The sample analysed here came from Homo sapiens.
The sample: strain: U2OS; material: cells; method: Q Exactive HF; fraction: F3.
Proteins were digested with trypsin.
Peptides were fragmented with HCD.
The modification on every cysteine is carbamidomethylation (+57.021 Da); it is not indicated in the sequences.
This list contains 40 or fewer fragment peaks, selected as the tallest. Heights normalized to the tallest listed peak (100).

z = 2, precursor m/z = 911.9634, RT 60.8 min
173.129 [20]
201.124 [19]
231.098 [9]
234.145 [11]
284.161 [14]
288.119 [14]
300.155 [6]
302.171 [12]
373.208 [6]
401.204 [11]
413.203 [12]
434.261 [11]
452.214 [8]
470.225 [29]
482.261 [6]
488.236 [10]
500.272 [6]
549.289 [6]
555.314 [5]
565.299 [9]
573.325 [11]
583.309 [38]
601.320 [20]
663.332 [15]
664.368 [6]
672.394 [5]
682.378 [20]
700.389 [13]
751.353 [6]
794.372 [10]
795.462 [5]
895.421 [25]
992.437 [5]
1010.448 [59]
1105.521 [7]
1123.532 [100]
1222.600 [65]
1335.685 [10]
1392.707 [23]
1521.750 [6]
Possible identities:
1. SLTEGLVLDTMNDSLSK	0.99
Mods: none; Theoretical neutral mass: 1821.9030 Da; Matched intensity: 92%; Species: Homo sapiens; Precursor neutral mass: 1821.912 Da
Annotation:
234.145	y2
434.261	y4
549.289	y5
663.332	y6
794.372	y7
895.421	y8
1010.448	y9
1123.532	y10
1222.600	y11
1335.685	y12
1392.707	y13
1521.750	y14
201.124	b2
302.171	b3
488.236	b5
601.320	b6
700.389	b7
992.437	y9-H2O
1105.521	y10-H2O
284.161	b3-H2O
413.203	b4-H2O
470.225	b5-H2O
583.309	b6-H2O
682.378	b7-H2O
795.462	b8-H2O
173.129	a2
573.325	a6
672.394	a7
231.098	int. TE
288.119	int. TEG
300.155	int. EGL
401.204	int. LTEG